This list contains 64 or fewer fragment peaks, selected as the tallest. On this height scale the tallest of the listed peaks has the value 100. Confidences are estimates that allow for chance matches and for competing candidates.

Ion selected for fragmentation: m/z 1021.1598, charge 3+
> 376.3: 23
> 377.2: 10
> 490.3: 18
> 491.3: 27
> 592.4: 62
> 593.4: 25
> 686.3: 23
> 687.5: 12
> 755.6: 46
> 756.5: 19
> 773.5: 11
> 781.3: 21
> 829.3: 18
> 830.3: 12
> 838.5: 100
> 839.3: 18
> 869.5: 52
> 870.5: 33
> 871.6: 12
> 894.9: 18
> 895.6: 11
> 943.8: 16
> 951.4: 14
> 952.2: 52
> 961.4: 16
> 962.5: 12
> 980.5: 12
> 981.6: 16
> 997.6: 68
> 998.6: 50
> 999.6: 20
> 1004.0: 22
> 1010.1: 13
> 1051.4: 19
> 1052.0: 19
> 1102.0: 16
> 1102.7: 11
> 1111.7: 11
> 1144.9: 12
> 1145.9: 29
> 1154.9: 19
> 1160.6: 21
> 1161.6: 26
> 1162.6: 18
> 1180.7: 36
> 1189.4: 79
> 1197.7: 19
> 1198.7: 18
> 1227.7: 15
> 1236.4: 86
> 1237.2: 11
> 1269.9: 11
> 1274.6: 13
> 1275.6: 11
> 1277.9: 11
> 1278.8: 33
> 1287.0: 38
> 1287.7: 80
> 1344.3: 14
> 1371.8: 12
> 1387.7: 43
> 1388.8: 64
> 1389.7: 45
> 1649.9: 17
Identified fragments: y1 at 376.3 | y2 at 491.3 | y3 at 592.4 | y4 at 755.6 | y5 at 869.5 | y6 at 997.6 | y8 at 1197.7 | y13++ at 894.9 | y14++ at 951.4 | y16++ at 1051.4 | y17++ at 1102.0 | y21++ at 1287.0 | b4 at 490.3 | b6 at 686.3 | b7 at 773.5 | b9 at 961.4 | b11 at 1160.6 | b12 at 1274.6 | b13 at 1387.7 | y6-NH3 at 980.5 | y8-NH3 at 1180.7 | y3 13C at 593.4 | b6 13C at 687.5 | y4 13C at 756.5 | y5 13C at 870.5 | b9 13C at 962.5 | y6 13C at 998.6 | b12 13C at 1275.6
Best hit: TDC(cam)LPVSSTAQNINFSESIQNYTDK(tmt) (0.99)
Chemical formula: C127[13C]4H206N33[15N]O48S | Intensity explained: 44% | From protein: RecQ-like DNA helicase BLM (BLM, P54132) | Position in protein: 605-629 | Residues whose order the peaks leave open: T1-L4, P5-V6, A10-Q11, N14-E17, S18-I19

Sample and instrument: Sample species: Homo sapiens. Conditions of this sample: run type: fraction series; strain: Jurkat; material: cells; health: T-cell acute lymphoblastic leukemia cell line; time: 4 hours; tmt channels: vehicle (DMSO) x3, ALV1 1 µM, ALV2 1 µM; fraction: 21. Proteins were subjected to digestion with trypsin. Tandem mass spectra were obtained on Orbitrap Fusion Lumos by means of CID fragmentation. Low-resolution MS/MS; allow 0.5 m/z on fragment masses.